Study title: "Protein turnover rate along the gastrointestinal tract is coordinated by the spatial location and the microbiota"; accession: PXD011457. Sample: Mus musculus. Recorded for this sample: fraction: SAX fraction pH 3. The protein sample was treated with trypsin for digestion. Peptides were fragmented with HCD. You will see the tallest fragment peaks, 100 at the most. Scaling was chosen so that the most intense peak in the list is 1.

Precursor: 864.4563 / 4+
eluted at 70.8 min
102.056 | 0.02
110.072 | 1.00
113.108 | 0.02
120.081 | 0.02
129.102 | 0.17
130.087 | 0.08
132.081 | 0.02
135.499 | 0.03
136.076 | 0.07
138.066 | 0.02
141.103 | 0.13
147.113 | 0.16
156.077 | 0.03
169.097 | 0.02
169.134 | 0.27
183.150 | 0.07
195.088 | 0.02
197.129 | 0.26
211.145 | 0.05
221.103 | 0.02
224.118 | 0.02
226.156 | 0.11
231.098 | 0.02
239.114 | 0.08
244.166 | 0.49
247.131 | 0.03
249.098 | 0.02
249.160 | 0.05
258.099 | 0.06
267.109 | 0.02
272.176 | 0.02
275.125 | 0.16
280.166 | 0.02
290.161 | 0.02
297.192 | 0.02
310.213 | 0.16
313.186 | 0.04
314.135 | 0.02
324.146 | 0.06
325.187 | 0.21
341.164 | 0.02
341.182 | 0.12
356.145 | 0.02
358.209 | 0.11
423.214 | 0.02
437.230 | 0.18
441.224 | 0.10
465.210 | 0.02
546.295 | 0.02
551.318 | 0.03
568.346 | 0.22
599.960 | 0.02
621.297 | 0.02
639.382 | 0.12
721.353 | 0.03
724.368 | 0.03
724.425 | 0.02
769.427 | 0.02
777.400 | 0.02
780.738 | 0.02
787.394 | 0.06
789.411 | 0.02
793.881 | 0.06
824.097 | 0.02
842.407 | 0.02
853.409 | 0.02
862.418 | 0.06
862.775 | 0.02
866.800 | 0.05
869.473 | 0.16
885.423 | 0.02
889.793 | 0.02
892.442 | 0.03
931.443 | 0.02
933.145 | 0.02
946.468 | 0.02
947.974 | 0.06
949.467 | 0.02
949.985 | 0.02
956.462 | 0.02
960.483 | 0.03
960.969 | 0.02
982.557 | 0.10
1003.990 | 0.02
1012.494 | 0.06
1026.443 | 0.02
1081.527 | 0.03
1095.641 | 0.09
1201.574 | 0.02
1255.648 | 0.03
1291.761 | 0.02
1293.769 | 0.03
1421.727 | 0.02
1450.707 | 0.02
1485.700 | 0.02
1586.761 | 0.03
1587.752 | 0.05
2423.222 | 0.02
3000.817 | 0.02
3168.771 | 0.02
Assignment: IWHHSFYNELRVALEEHPTLLTEAPLNPK
Certainty: high, 90%
Chemical formula: C160H240N42O44
Calculated monoisotopic mass: 3453.7834 Da
Mass error: +3.7 ppm
Share of listed intensity explained: 65%
Cleavages seen: 10 of 28
Source protein: Actg2 protein (Actg2, I6L9D2)
Residues: 86-114
Neutral mass: 3453.796 Da
Residues whose order the peaks leave open: I1-H3, H4-H17, P18-T19, T22-E23, P25-L26
Peak identities: 147.113: y1, 244.166: y2, 358.209: y3, 568.346: y5, 639.382: y6, 869.473: y8, 982.557: y9, 1095.641: y10, 437.230: b3, 1081.527: b17^2, 721.353: b17^3, 787.394: b19^3, 862.775: b21^3, 129.102: y1-H2O, 130.087: y1-NH3, 226.156: y2-H2O, 341.182: y3-NH3, 551.318: y5-NH3, 1003.990: b16-H2O^2, 272.176: a2, 141.103: internal AP-CO, 169.097: internal AP, 183.150: internal PL-CO, 211.145: internal PL, 231.098: internal TE, 239.114: internal EH-CO, 247.131: internal HH-CO, 249.098: internal EH-H2O, 267.109: internal EH, 275.125: internal HH, 324.146: internal WH, 325.187: internal PLN, 465.210: internal EHPT, 102.056: immonium E, 110.072: immonium H, 120.081: immonium F, 136.076: immonium Y